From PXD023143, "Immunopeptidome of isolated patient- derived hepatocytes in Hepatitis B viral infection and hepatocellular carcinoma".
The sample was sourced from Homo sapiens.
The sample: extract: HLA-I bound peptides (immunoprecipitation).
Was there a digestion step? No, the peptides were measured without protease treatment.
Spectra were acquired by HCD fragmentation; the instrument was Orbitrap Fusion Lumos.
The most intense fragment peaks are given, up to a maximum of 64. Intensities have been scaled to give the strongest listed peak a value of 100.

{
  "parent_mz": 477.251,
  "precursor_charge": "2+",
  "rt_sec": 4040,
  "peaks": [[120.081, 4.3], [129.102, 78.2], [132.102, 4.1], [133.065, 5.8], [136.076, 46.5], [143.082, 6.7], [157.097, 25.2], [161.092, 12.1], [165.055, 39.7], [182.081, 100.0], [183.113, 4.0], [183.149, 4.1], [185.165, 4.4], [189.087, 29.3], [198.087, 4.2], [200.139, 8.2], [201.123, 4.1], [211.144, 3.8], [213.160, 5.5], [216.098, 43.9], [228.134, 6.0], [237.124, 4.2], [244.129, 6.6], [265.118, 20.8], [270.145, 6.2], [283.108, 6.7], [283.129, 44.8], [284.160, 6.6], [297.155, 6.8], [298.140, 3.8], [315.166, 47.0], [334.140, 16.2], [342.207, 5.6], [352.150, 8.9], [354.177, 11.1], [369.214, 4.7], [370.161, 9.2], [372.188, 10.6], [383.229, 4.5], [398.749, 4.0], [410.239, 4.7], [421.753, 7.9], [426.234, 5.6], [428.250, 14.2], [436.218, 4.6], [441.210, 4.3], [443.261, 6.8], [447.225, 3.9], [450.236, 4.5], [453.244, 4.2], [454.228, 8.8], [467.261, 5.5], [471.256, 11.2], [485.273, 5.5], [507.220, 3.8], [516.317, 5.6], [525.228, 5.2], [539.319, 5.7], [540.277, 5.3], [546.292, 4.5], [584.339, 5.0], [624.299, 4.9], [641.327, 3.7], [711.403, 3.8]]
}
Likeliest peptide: GVSQVLSTY
P(correct): 99%
Intensity explained: 73% | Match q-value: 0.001 | Organism: Homo sapiens
Peak labels:
129.102 a2
136.076 immonium Y
157.097 b2
161.092 int. ST-CO
182.081 y1
183.113 int. LS-H2O
185.165 int. VL-CO
189.087 int. ST
198.087 int. SQ-H2O
200.139 int. QV-CO
201.123 int. LS
213.160 int. VL
216.098 int. SQ
228.134 int. QV
244.129 b3
265.118 y2-H2O
283.129 y2
297.155 int. VSQ-H2O
315.166 int. VSQ
352.150 y3-H2O
354.177 b4-H2O
370.161 y3
372.188 b4
428.250 int. SQVL
443.261 a5
453.244 b5-H2O
454.228 b5-NH3
471.256 b5
584.339 b6